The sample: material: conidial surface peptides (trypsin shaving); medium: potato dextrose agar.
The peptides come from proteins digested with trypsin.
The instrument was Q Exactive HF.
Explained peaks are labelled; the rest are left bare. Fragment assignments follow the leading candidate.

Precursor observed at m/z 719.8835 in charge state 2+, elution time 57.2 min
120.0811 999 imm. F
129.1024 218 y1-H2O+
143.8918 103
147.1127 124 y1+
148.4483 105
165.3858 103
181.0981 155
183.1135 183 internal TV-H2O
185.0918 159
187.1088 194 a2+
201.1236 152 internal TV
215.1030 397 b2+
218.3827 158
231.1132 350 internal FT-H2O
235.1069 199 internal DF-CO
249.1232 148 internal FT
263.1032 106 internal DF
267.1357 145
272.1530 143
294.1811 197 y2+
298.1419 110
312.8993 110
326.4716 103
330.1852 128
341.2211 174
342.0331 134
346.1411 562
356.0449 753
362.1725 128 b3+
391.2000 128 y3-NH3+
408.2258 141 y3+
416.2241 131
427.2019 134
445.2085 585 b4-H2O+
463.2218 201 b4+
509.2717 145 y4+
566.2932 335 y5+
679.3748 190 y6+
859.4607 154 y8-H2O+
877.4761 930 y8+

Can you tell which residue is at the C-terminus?
Lysine (K)

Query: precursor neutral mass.
Multiplying (m/z − 1.00728) by 2 gives a neutral mass of 1437.752 Da.

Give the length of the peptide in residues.
13 residues in total.

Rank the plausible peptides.
VDFTVPTIGTNFK
Assignment confidence: almost certain

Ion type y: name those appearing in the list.
y1, y2, y3, y4, y5, y6 and y8.

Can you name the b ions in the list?
b2, b3 and b4.

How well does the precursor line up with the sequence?
Error +1.4 ppm vs. calculated m/z 719.8825.